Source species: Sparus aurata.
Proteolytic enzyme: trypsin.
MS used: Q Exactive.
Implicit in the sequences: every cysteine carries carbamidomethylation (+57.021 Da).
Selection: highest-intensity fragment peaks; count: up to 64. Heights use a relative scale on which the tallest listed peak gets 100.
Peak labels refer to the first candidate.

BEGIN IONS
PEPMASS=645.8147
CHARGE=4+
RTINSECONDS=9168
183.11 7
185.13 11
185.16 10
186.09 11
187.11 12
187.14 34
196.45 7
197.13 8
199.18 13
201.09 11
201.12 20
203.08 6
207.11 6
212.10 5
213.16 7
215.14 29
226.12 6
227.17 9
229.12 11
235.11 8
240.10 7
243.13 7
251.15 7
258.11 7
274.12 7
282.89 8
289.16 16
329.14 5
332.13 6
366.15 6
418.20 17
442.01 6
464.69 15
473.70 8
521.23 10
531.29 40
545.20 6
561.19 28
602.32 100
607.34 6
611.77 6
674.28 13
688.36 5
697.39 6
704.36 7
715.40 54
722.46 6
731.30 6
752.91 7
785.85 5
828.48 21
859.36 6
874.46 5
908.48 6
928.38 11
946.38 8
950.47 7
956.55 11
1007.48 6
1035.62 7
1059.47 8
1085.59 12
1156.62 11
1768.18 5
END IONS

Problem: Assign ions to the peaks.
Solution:
289.16  y2
418.20  y3
531.29  y4
602.32  y5
715.40  y6
828.48  y7
956.55  y8
1085.59  y9
1156.62  y10
212.10  b2
561.19  b5
674.28  b6
731.30  b7
859.36  b8
946.38  b9
1059.47  b10
697.39  y6-H2O
928.38  b9-H2O
183.11  internal SL-H2O
185.13  internal IA
186.09  internal GQ
199.18  internal LI-CO
201.09  internal AE
201.12  internal SL
203.08  internal AM
207.11  internal YA-CO
215.14  internal LE-CO
227.17  internal LI
229.12  internal DL
235.11  internal YA
240.10  internal EQ-H2O
243.13  internal LE
258.11  internal EQ
274.12  internal AMA
329.14  internal AEQ
332.13  internal MAE

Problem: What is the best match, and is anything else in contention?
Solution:
  PNM(ox)SDLGQSLYAMAEQLIALENR: confident, 99%

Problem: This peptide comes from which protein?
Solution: Complement C1q-like protein 4 (LOC115589657, A0A671W0R3), residues 6 to 28.

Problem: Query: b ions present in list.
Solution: b2, b5, b6, b7, b8, b9 and b10.

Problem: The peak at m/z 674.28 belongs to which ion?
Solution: Ion: b6. m/z: 674.28. Corresponds to the first 6 residues (PNMSDL), charge 1+.

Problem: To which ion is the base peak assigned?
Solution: m/z 602.32 = y5; the last 5 residues (ALENR), charge 1+.